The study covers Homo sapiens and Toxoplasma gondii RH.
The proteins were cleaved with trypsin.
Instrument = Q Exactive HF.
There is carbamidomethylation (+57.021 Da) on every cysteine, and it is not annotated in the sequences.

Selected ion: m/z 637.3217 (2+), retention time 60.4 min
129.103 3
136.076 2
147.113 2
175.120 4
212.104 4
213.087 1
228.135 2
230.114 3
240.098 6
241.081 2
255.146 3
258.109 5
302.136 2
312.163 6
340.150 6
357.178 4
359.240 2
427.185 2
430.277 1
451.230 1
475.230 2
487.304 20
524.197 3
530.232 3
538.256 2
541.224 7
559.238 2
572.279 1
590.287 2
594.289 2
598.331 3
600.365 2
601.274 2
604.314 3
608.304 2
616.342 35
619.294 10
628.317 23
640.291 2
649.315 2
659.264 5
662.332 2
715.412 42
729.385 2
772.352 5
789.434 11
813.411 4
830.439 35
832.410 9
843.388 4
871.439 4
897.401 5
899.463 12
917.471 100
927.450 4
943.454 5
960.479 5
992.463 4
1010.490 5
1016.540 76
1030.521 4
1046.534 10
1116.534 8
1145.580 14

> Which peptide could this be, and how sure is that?
QEVSDVEGALAR
Reliability: 0.99

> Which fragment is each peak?
175.120 y_1, 359.240 y_3, 430.277 y_4, 487.304 y_5, 616.342 y_6, 715.412 y_7, 830.439 y_8, 917.471 y_9, 1016.540 y_10, 1145.580 y_11, 258.109 b_2, 357.178 b_3, 559.238 b_5, 598.331 y_6-H2O, 813.411 y_8-NH3, 899.463 y_9-H2O, 240.098 b_2-H2O, 241.081 b_2-NH3, 340.150 b_3-NH3, 427.185 b_4-NH3, 541.224 b_5-H2O, 640.291 b_6-H2O, 897.401 b_9-H2O, 1010.490 b_10-H2O, 230.114 a_2, 628.317 precursor-H2O²⁺, 302.136 VSD internal

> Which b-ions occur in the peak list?
b2, b3 and b5.

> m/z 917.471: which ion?
The ion y_9 accounts for m/z 917.471: the last 9 residues (SDVEGALAR), charge 1+.

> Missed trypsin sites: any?
Count: 0.

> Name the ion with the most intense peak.
The peak at m/z 917.471 is the ion y_9, which here means the last 9 residues (SDVEGALAR), charge 1+.